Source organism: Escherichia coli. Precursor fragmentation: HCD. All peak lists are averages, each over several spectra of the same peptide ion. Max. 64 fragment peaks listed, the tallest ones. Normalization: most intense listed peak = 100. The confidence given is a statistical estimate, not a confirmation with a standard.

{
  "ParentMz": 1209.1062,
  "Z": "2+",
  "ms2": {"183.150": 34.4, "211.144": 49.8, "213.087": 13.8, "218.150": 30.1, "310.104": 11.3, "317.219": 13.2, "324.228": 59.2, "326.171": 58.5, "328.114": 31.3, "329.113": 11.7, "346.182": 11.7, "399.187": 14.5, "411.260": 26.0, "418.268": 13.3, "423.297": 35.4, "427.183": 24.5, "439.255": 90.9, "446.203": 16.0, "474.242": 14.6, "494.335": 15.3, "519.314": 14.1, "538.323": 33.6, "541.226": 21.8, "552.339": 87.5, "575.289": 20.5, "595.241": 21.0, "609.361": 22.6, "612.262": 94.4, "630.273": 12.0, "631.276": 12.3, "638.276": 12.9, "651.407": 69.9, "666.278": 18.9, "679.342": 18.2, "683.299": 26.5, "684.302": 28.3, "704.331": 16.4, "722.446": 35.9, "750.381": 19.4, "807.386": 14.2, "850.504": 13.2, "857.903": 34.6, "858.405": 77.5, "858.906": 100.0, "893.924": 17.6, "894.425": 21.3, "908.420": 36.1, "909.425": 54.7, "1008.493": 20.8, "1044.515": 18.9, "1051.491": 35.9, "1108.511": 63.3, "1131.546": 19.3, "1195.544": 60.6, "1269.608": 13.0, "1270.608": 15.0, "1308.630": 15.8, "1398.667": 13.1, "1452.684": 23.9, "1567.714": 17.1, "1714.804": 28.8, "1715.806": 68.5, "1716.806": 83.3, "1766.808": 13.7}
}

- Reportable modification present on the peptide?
  Yes, modified as follows: oxidation on M17 and carbamidomethylation on C19.

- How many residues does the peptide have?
  Residue count: 24.

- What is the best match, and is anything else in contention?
  IDPIIVAQDGSLSGPGM[+15.9949]AC[+57.0215]TTVAK, probability 0.98

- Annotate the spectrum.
  439.255,b4
552.339,b5
651.407,b6
1108.511,y11
1195.544,y12
324.228,internal PII
326.171,b3
1051.491,y10
722.446,b7
423.297,internal PIIV
218.150,y2
411.260,a4
1452.684,y15
750.381,y7
1131.546,y12-CH4SO
1044.515,y11-CH4SO
679.342,y6
1567.714,y16
1308.630,y13
494.335,internal PIIVA
519.314,y5
1766.808,y18
418.268,y4
850.504,b8
317.219,y3